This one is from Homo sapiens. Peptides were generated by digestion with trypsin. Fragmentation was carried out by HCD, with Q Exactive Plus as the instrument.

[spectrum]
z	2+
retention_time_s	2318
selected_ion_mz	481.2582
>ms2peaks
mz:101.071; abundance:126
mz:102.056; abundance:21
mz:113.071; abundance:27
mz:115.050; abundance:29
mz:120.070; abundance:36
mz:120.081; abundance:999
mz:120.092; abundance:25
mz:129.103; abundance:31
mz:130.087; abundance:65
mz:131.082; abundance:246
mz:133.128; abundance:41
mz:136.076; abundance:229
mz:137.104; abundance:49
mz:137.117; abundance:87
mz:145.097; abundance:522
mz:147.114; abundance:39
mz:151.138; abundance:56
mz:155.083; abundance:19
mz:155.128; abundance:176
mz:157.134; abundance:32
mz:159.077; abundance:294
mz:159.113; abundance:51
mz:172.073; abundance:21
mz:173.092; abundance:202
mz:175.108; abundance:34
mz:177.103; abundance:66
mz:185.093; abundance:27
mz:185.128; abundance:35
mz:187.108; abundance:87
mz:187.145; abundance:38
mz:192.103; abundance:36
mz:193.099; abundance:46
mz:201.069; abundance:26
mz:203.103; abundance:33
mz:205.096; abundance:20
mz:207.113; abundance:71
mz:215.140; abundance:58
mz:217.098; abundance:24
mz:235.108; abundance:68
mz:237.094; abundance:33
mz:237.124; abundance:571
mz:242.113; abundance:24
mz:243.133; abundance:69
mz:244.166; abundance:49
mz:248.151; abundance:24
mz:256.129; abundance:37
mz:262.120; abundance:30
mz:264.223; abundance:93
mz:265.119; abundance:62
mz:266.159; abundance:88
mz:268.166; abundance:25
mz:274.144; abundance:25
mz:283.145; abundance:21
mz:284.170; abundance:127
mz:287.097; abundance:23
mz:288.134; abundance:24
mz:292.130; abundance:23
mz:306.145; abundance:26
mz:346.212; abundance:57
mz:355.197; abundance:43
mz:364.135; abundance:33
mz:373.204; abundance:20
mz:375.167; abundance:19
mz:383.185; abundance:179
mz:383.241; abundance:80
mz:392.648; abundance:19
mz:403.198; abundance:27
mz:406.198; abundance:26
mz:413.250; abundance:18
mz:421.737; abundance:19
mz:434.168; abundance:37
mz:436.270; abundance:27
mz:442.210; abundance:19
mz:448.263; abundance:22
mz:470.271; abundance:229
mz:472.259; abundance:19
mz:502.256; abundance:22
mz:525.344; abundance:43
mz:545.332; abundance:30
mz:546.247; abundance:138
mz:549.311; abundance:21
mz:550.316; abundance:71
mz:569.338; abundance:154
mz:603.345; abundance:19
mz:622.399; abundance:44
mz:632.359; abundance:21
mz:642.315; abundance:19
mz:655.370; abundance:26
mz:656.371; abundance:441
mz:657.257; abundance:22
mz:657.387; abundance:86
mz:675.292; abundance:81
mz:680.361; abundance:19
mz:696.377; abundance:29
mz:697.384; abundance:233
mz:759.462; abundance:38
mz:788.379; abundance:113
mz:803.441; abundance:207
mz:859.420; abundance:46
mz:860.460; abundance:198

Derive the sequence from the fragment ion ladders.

The precursor at m/z 481.2582, charge 2+, has a neutral mass of 960.502 Da.

y series, read from the C-terminus, starting from water plus a proton (19.018):
y1 155.128: +136.110 = K(+8.01)
y2 284.170: +129.042 = E
y3 383.241: +99.071 = V
y4 470.271: +87.030 = S
y5 569.338: +99.067 = V
y6 656.371: +87.033 = S
y7 803.441: +147.070 = F
y8 860.460: +57.019 = G
Delta mass, final y ion to intact peptide (MH+): 101.05 = T

Beginning at a proton (1.007), read the b ions from the N-terminus:
b2 159.077: +158.070 = a gap, perhaps A + S, or G + T
b3 306.145: +147.068 = F

The assignment is TGFSVSVEK(+8), and calculation gives its mass as 960.501 Da.

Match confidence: secure, 99%
Peak annotations: 102.056 (imm. E), 120.081 (imm. F), 131.082 (a2), 137.117 (y1-H2O), 155.128 (y1), 159.077 (b2), 266.159 (y2-H2O), 284.170 (y2), 288.134 (b3-H2O), 292.130 (internal GFS), 306.145 (b3), 375.167 (b4-H2O), 383.241 (y3), 470.271 (y4), 472.259 (parent-H2O++), 569.338 (y5), 656.371 (y6), 803.441 (y7), 860.460 (y8)